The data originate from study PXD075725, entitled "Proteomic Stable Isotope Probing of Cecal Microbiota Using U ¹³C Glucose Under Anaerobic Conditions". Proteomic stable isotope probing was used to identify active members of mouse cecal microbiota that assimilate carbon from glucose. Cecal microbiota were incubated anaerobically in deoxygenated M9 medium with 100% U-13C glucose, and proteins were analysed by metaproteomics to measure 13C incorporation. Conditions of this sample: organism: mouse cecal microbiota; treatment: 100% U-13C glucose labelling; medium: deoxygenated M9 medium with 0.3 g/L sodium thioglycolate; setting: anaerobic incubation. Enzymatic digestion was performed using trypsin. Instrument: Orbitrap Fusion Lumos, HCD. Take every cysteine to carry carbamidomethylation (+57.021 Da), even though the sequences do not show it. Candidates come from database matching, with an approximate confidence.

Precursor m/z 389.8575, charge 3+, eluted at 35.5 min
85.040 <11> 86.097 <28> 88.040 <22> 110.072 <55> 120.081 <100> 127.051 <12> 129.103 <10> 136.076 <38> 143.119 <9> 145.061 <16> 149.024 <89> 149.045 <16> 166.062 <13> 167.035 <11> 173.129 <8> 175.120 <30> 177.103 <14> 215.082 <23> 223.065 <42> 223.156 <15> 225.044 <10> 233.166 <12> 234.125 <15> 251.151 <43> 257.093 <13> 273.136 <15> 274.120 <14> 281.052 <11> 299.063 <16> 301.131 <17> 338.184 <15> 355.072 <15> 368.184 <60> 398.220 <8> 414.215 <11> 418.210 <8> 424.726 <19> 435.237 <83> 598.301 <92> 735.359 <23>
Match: DGFLHYPYR
Probability correct: 99%
Modified residues: none; Theoretical neutral mass: 1166.5509 Da; Matched intensity: 66%; Backbone bonds with an ion: 6 of 8; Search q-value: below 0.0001; Measured neutral mass: 1166.551 Da; Order not shown by the fragments: D1-F3
Peaks accounted for: y1 175.120; y2 338.184; y3 435.237; y4 598.301; y5 735.359; y5²⁺ 368.184; y6²⁺ 424.726; y3-NH3 418.210; a1 88.040; a2 145.061; internal-LH-CO 223.156; internal-LH 251.151; internal-HY-CO 273.136; internal-HY 301.131; internal-FLH 398.220; internal-LHY 414.215; imm L/I 86.097; imm H 110.072; imm F 120.081; imm Y 136.076